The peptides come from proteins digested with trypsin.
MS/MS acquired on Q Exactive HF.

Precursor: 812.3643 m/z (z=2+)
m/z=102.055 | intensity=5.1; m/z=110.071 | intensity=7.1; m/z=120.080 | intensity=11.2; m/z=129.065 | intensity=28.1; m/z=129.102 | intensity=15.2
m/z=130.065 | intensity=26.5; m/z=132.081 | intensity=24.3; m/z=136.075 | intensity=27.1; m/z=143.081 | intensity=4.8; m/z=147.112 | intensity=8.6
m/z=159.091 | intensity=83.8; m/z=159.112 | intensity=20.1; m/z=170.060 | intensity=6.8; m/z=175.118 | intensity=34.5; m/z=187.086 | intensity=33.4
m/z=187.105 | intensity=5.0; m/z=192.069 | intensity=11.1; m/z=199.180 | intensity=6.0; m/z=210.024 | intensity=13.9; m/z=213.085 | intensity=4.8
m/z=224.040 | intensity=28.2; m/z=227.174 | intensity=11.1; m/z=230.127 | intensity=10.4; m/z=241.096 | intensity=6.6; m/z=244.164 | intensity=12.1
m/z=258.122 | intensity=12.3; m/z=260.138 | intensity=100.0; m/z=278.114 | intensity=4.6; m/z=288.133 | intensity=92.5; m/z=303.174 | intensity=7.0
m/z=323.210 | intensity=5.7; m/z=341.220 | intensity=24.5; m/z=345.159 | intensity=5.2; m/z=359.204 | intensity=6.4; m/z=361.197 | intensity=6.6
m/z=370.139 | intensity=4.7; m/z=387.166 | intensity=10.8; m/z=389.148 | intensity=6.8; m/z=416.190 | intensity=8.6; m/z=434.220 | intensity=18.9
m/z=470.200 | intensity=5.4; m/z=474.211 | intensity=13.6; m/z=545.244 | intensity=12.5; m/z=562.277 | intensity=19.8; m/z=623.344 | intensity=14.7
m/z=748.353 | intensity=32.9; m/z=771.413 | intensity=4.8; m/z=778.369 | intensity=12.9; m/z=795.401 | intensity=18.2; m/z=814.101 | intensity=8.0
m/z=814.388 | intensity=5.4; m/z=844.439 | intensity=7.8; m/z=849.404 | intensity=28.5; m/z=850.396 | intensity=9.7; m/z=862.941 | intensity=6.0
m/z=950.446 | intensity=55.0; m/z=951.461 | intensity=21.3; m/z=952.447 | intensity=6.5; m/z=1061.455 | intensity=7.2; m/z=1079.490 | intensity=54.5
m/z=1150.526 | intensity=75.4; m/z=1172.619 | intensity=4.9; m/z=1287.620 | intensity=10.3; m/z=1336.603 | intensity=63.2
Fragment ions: 175.118 y1 +R, 303.174 y2 +Q, 434.220 y3 +M, 562.277 y4 +Q, 748.353 y5 +W, 849.404 y6 +T, 950.446 y7 +T, 1079.490 y8 +E, 1150.526 y9 +A, 1336.603 y10 +W, 288.133 b2 +TW, 474.211 b3 +W, 545.244 b4 +A, 260.138 a2, 230.127 int. WA-CO, 258.122 int. WA, 387.166 int. WAE, 416.190 int. TWQ, 102.055 Imm-E, 159.091 Imm-W
Matches:
#1 TWWAETTWQMQR, 90%
PTMs: none; Bonds covered: 10 of 11; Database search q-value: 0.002; Neutral mass: 1622.714 Da; Residues the ladder does not order: T1-W2